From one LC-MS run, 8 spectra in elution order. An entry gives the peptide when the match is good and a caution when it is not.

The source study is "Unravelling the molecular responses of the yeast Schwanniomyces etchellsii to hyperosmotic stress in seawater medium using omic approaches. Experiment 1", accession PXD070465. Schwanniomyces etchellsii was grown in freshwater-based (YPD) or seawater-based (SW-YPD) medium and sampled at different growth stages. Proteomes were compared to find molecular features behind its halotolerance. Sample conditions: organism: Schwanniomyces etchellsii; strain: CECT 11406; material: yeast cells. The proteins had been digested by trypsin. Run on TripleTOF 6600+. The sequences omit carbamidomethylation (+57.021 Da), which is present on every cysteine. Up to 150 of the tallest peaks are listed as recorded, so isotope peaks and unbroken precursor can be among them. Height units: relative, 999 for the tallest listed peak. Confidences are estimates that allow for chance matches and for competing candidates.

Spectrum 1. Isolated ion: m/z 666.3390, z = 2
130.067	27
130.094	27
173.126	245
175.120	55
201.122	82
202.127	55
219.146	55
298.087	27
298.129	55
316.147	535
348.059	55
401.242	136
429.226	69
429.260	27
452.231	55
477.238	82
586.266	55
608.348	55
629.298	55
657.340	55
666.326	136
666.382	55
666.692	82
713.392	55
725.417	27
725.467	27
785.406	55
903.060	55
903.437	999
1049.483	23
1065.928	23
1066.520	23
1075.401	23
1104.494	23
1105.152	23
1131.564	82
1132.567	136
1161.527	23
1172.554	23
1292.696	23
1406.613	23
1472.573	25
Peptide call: SIDIPLESSDQK
How sure: favoured, 80%
Ions assigned:
903.437	y8
316.147	b3
173.126	a2
201.122	b2
477.238	y4
1131.564	y10
429.226	b4
452.231	y8++
657.340	precursor-H2O++

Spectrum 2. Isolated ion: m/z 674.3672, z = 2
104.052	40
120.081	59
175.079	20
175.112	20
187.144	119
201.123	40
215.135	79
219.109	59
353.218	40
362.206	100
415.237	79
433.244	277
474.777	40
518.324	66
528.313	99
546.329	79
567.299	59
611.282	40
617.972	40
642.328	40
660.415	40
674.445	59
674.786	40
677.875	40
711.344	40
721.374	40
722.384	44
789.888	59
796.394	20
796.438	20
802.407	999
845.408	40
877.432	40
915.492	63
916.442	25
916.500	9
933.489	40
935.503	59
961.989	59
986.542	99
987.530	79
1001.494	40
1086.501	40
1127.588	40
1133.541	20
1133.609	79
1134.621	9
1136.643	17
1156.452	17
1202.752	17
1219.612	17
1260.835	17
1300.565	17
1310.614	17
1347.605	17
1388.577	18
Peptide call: TIFAIPSDQSLR
How sure: probable, 90%
PTMs: none
Calculated monoisotopic mass: 1346.7194 Da
Precursor error: +0.3 ppm
Explained intensity: 59%
Ions assigned:
802.407	y7
433.244	b4
187.144	a2
362.206	b3
528.313	b5-H2O
986.542	y9
415.237	b4-H2O
546.329	b5
1133.609	y10
915.492	y8
120.081	imm F
567.299	y10++
201.123	int. SL
916.500	y8 13C
1134.621	y10 13C

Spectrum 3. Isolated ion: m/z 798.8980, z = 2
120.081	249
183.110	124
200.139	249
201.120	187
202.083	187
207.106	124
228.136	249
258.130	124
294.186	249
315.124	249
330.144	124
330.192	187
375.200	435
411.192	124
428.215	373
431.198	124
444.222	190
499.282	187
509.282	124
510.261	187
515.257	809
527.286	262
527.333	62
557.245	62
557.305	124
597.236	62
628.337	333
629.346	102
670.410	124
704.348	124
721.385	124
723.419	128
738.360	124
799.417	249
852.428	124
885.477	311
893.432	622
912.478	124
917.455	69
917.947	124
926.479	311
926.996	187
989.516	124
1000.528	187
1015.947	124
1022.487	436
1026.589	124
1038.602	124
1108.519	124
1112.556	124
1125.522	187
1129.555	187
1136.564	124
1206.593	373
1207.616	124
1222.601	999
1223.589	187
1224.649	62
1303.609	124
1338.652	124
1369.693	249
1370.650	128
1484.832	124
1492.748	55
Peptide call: NLFSIEGDNLAEFK
How sure: probable, 90%
PTMs: none
Calculated monoisotopic mass: 1595.7831 Da
Precursor error: -1.1 ppm
Explained intensity: 35%
Ions assigned:
1222.601	y11
893.432	y8
1022.487	y9
375.200	b3
428.215	int. NLAE
120.081	imm F
200.139	a2
228.136	b2
294.186	y2
444.222	b4-H2O
557.305	b5-H2O
704.348	b6
721.385	y6
1303.609	b12

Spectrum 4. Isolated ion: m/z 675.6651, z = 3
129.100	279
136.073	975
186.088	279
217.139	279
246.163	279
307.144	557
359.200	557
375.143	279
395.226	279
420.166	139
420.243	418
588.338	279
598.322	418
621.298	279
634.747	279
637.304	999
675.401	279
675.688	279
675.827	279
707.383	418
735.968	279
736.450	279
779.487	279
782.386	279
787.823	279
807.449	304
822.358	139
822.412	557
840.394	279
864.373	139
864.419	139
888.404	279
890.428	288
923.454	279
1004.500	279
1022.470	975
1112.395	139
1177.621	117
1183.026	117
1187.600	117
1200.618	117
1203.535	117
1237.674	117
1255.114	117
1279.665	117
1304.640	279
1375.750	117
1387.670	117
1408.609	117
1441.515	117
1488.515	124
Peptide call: ANELAVEYIAEDSSLICK
How sure: probable, 90%
PTMs: only the fixed ones
Calculated monoisotopic mass: 2023.9772 Da
Precursor error: -1.9 ppm
Explained intensity: 17%
Ions assigned:
307.144	y2
822.412	y7
598.322	b6
707.383	y6
890.428	b8
186.088	b2

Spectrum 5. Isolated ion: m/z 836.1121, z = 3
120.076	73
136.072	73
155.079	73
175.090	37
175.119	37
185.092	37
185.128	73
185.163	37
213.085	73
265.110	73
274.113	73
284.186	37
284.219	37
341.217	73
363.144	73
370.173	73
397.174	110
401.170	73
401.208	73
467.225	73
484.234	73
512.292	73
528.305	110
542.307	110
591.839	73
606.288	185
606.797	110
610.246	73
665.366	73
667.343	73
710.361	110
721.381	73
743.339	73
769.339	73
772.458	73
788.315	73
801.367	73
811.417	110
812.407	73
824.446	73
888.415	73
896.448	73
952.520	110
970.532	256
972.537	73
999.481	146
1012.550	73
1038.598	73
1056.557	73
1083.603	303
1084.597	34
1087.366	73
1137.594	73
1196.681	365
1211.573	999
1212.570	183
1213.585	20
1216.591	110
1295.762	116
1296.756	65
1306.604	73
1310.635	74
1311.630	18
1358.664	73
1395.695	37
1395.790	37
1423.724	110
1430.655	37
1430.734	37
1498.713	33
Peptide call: ALVDNKIDTILVPDSTTFAVMSR
How sure: probable, 90%
PTMs: none
Calculated monoisotopic mass: 2505.3149 Da
Precursor error: -0.2 ppm
Explained intensity: 53%
Ions assigned:
1211.573	y11
1196.681	b11
1083.603	b10
970.532	b9
606.288	y11++
1212.570	y11 13C
999.481	y9
1295.762	b12
542.307	b10++
710.361	y6
811.417	y7
952.520	b9-H2O
1423.724	y13
1310.635	y12
185.128	b2
213.085	int. PD
401.170	int. PDST
972.537	b18++
1296.756	b12 13C
175.119	y1
185.092	int. PD-CO
1084.597	b10 13C
1311.630	y12 13C

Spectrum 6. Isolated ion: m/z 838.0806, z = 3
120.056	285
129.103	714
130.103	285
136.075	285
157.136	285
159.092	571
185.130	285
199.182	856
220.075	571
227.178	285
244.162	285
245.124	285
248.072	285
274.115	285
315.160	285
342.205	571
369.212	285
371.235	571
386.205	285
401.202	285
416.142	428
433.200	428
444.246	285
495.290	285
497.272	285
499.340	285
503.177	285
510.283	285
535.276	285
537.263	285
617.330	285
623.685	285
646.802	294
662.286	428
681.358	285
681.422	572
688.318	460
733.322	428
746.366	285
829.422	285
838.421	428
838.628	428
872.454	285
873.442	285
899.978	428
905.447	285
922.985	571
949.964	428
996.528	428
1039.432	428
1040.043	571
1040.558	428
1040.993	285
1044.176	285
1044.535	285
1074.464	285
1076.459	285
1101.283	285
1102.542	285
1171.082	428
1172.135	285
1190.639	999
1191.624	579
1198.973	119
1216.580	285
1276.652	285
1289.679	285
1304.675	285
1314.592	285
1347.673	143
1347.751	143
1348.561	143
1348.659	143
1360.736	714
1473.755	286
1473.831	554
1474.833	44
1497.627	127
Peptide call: CSWSFSGNILAVSGGDNKVSLWK
How sure: probable, 90%
PTMs: only the fixed ones
Calculated monoisotopic mass: 2511.2216 Da
Precursor error: -0.7 ppm
Explained intensity: 27%
Ions assigned:
1190.639	y11
129.103	y1-H2O
1360.736	y13
159.092	imm W
220.075	a2
922.985	y18++
1040.043	y20++
1473.831	y14
416.142	b3-H2O
996.528	y19++
1039.432	b9
248.072	b2
503.177	b4-H2O
1289.679	y12
1474.833	y14 13C

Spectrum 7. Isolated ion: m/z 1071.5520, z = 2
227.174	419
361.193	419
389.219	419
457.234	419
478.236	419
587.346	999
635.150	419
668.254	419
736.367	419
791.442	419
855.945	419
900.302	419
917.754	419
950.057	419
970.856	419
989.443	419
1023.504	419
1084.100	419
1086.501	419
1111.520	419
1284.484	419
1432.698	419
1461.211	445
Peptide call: IIFNVPSTAISWTAYEMAK
How sure: uncertain, 60%
Ions assigned:
587.346	b5
227.174	b2
478.236	y4
1086.501	y9

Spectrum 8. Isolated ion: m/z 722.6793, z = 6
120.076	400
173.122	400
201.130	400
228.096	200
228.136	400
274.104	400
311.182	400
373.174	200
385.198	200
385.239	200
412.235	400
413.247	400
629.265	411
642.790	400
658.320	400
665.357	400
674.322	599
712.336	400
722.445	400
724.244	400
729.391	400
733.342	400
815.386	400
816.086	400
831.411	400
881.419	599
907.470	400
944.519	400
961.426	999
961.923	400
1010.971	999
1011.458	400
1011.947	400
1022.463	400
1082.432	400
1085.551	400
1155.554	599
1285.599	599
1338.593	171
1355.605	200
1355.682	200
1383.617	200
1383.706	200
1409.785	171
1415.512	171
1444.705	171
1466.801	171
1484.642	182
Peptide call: ADILSDEAEADIRPLESSADVIVCSLAYHHFHDFGAMTK
How sure: uncertain, 60%
Ions assigned:
961.426	y16++
1010.971	y17++
674.322	y17+++
881.419	y15++
1285.599	b24++
274.104	int. SAD
413.247	b4
815.386	b8
961.923	y16++ 13C
373.174	int. SADV